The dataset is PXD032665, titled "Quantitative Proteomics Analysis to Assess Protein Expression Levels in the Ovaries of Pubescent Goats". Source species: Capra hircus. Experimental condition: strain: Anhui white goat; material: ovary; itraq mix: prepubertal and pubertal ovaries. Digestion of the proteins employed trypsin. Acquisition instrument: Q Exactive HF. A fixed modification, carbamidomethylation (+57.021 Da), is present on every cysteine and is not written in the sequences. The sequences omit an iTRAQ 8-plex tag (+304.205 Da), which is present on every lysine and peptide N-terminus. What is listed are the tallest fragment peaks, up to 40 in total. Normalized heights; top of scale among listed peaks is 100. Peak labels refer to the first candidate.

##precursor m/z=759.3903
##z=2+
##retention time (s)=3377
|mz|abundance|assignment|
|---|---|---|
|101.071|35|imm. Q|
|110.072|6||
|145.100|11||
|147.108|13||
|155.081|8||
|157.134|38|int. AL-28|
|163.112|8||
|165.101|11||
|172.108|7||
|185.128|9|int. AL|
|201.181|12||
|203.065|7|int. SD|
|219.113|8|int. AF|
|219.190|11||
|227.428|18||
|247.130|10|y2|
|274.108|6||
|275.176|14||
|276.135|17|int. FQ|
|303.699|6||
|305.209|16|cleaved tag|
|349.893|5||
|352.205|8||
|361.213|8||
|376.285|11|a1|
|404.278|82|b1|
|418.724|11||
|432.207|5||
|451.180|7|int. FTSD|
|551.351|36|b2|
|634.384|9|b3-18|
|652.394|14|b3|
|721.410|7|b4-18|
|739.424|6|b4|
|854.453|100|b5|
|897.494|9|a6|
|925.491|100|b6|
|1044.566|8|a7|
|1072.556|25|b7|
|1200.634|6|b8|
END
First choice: VFTSDAFQALD, 0.99
PTMs: only the fixed ones
Calculated monoisotopic mass: 1516.7716 Da
Precursor mass error: -3.7 ppm
Intensity explained: 77%
Backbone bonds with an ion: 9 of 10
Specificity: one end was not made by the enzyme
Order not shown by the fragments: L10-D11